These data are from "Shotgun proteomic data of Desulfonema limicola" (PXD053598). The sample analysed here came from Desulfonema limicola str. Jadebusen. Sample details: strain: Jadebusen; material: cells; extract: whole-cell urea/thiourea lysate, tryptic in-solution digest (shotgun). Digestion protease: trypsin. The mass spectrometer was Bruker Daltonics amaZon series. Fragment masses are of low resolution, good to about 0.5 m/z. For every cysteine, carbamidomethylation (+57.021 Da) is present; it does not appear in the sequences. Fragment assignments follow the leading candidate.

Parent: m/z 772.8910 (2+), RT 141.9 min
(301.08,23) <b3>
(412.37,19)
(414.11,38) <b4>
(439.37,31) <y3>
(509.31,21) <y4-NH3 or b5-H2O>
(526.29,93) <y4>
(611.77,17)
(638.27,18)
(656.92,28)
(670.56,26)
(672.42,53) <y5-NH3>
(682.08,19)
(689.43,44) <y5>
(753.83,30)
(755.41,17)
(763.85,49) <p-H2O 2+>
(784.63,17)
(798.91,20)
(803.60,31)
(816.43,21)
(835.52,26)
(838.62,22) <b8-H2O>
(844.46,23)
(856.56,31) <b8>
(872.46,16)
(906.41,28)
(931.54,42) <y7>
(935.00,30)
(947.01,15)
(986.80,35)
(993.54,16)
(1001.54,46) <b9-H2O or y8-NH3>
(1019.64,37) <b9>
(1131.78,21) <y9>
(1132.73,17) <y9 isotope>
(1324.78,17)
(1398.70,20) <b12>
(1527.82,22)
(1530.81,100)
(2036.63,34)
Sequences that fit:
* DNALLSEIYSYEK, 99%
Modifications: none
Elemental formula: C69H105N15O25
Calculated mass: 1543.7406 Da
Precursor error: +17.4 ppm
Share of listed intensity explained: 48%
Bonds covered: 7 of 12
Source protein: Pyruvate:ferredoxin oxidoreductase (por, A0A975B863)
Position in protein: 938-950
Taxon: Desulfonema limicola
Residues the ladder does not order: D1-A3, L5-S6, E7-I8, Y11-E12